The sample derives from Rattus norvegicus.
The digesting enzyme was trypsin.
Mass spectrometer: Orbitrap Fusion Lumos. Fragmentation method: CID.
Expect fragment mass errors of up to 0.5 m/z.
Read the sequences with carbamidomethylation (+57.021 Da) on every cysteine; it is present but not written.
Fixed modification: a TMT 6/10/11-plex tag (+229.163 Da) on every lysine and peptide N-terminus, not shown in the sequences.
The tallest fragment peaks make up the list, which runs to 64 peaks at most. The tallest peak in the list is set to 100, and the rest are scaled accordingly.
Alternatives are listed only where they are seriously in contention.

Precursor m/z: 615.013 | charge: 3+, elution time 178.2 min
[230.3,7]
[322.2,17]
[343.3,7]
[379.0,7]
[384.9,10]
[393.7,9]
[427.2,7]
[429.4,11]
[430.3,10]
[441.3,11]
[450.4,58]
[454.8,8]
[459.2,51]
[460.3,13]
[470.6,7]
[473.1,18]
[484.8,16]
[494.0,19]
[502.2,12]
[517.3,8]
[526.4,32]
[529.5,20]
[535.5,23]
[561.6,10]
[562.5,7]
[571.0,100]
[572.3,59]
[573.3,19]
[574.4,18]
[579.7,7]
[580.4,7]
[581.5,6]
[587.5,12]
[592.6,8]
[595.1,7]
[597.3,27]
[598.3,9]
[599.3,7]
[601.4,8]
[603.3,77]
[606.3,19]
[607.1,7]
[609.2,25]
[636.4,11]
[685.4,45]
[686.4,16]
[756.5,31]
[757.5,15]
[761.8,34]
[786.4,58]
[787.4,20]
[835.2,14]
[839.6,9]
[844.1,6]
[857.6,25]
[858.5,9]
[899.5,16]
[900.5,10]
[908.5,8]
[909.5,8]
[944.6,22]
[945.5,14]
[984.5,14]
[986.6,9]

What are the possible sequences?
SLSGPDLSTALIHFR
Match confidence: 99%

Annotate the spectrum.
- 322.2: y(2)
- 459.2: y(3)
- 230.3: y(3)^2+
- 572.3: y(4)
- 685.4: y(5)
- 343.3: y(5)^2+
- 756.5: y(6)
- 379.0: y(6)^2+
- 857.6: y(7)
- 429.4: y(7)^2+
- 944.6: y(8)
- 473.1: y(8)^2+
- 529.5: y(9)^2+
- 517.3: b(3)
- 786.4: b(6)
- 899.5: b(7)
- 450.4: b(7)^2+
- 986.6: b(8)
- 494.0: b(8)^2+
- 579.7: b(10)^2+
- 636.4: b(11)^2+
- 761.8: b(13)^2+
- 835.2: b(14)^2+
- 484.8: b(8)-H2O^2+
- 535.5: b(9)-H2O^2+
- 571.0: b(10)-H2O^2+
- 441.3: y(3)-H2O or b(7)-H2O^2+
- 609.2: p-H2O^3+
- 460.3: y(3) isotope
- 573.3: y(4) isotope
- 686.4: y(5) isotope
- 757.5: y(6) isotope
- 787.4: b(6) isotope
- 858.5: y(7) isotope
- 900.5: b(7) isotope
- 945.5: y(8) isotope

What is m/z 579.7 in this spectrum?
At m/z 579.7: b(10)^2+, corresponding to the first 10 residues (SLSGPDLSTA), charge 2+.

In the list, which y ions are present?
y2, y3, y4, y5, y6, y7, y8 and y9.